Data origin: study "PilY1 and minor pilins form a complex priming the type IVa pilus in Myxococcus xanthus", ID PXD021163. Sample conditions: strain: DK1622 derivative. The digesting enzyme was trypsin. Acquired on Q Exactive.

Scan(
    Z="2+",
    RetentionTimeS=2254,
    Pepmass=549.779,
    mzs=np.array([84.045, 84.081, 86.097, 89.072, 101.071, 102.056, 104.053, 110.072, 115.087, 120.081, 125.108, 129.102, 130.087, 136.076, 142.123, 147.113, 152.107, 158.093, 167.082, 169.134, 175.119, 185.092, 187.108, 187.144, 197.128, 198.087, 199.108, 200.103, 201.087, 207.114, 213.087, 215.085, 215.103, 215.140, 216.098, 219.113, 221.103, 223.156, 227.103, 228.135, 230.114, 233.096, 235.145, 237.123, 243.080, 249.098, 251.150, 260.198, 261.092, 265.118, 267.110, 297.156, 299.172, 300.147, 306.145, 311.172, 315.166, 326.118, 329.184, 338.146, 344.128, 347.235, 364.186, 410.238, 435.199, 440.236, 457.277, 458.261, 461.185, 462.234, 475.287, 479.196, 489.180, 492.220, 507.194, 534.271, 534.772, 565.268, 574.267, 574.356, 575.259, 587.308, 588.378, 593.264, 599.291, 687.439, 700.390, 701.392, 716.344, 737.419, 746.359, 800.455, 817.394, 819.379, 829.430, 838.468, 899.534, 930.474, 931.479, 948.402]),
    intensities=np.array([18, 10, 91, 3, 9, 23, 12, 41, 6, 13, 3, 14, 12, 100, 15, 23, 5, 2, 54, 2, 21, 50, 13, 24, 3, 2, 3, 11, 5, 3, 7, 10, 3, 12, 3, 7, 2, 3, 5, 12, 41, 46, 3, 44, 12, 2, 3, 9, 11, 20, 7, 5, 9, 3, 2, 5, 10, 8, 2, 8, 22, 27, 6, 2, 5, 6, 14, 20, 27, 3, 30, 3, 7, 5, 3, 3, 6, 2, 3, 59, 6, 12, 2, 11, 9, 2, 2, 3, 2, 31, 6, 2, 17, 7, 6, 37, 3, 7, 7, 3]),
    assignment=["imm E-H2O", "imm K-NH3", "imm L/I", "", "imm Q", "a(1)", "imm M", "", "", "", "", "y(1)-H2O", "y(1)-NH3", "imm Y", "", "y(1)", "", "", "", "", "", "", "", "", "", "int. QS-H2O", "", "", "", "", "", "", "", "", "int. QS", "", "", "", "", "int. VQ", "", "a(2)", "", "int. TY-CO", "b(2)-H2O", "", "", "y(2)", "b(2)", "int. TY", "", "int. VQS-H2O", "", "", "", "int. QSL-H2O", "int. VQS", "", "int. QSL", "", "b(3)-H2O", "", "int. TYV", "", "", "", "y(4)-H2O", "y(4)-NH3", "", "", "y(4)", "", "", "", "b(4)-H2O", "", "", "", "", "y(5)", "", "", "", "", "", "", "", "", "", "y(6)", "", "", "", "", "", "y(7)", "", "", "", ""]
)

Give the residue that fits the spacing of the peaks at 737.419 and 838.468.
Subtraction gives 101.049, which matches the residue mass of threonine (T) (101.048).

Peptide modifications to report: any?
Negative.

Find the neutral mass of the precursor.
1097.543 Da, which is the difference m/z − 1.00728 multiplied by 2.

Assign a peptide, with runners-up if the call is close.
EMTYVQSLK [99%]

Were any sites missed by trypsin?
No site was missed.

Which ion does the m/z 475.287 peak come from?
The ion y(4) gives the peak at m/z 475.287; it corresponds to the last 4 residues (QSLK), charge 1+.

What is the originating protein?
Pentapeptide repeat protein (MXAN_5913, Q1CZX3), residues 442 to 450.

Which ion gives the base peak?
mz=136.076; ion=imm Y; description=the immonium ion of tyrosine